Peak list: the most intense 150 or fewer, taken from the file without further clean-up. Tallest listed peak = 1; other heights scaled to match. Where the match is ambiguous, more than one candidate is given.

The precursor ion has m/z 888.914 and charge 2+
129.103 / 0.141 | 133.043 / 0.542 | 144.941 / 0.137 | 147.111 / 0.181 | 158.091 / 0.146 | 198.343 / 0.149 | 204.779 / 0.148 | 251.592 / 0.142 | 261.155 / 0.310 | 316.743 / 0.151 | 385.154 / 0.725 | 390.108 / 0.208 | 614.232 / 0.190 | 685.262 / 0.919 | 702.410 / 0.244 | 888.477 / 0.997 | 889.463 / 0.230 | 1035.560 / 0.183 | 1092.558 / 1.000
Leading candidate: (pyro)-QLC(cam)DNAGFDATNLLNK - 90%
Modifications: cyclisation to pyroglutamate on the N-terminus and carbamidomethylation on C3
Formula: C75H117N21O27S
Calculated monoisotopic mass: 1775.8148 Da
Matched intensity: 69%
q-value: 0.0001
Observed mass: 1775.813 Da
Stretches of unproven order: Q1-C3, D4-N5, F8-A10, T11-L14
Labelled peaks:
* 147.111 = y1
* 261.155 = y2
* 702.410 = y6
* 1035.560 = y9
* 1092.558 = y10
* 385.154 = b3
* 614.232 = b5
* 685.262 = b6
* 129.103 = y1-H2O
* 390.108 = int C(cam)DN
* 133.043 = immonium C(cam)

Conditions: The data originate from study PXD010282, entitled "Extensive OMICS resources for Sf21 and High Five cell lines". The study covers Spodoptera frugiperda and Trichoplusia ni. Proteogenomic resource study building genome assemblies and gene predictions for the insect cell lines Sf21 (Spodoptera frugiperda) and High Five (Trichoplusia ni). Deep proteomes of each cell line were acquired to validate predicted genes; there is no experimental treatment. Recorded for this sample: strain: High Five; material: cells; extract: tryptic peptides, high pH reversed-phase prefractionated; method: MaxQuant Andromeda peak list, HCD FTMS. Digestion enzyme: trypsin. Charge deconvolution was applied to those fragments whose charge was readable.